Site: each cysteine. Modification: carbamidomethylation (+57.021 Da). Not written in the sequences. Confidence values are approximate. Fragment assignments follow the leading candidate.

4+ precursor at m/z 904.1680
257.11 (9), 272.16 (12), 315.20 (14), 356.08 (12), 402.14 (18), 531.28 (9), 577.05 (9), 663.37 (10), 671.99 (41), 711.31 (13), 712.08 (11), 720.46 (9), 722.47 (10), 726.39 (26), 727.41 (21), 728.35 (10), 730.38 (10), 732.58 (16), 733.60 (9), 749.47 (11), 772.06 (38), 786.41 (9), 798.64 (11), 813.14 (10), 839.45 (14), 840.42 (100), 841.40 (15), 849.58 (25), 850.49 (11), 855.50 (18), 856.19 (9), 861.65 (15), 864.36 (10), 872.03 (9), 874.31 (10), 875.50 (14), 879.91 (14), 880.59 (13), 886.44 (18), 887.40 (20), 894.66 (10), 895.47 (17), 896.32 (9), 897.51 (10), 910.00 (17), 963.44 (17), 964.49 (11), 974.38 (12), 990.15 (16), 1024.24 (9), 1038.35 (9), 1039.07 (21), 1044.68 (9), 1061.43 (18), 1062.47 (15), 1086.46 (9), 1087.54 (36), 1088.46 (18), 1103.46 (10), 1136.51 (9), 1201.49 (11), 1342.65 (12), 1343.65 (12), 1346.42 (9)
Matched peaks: 840.42 (b15-H2O++), 671.99 (b12++), 1087.54 (y21-H3PO4++ or y31-H3PO4+++), 726.39 (y7+), 849.58 (b15++), 402.14 (y4+), 1061.43 (y10+), 895.47 (b8-H2O+), 910.00 (y18-H3PO4++), 1062.47 (y10+ isotope), 315.20 (y3+), 879.91 (parent-H3PO4++++), 974.38 (y19-H3PO4++), 1201.49 (y12-H3PO4+), 1136.51 (y21++), 257.11 (b2+), 720.46 (b13++), 531.28 (y10++), 896.32 (b8-H2O+ isotope)
Sequence: KKLELDGEKETAPEEPGS(ph)PAKS(ph)APAS(ph)PVQSPAK
Match probability: 95%
Molecular formula: C146H244N39O61P3 | Explained intensity: 41% | Bonds covered: 8 of 32 | From protein: Beta-adducin (ADD2, P35612) | Measured neutral mass: 3612.643 Da

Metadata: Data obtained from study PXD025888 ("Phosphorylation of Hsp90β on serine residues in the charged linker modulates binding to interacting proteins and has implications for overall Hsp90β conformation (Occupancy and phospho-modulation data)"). The sample was taken from Homo sapiens. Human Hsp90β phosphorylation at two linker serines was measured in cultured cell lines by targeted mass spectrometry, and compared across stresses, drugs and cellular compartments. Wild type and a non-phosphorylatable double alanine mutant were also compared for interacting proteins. Instrument for these spectra: Orbitrap Fusion. The fragment scans are low resolution (about ±0.5 m/z).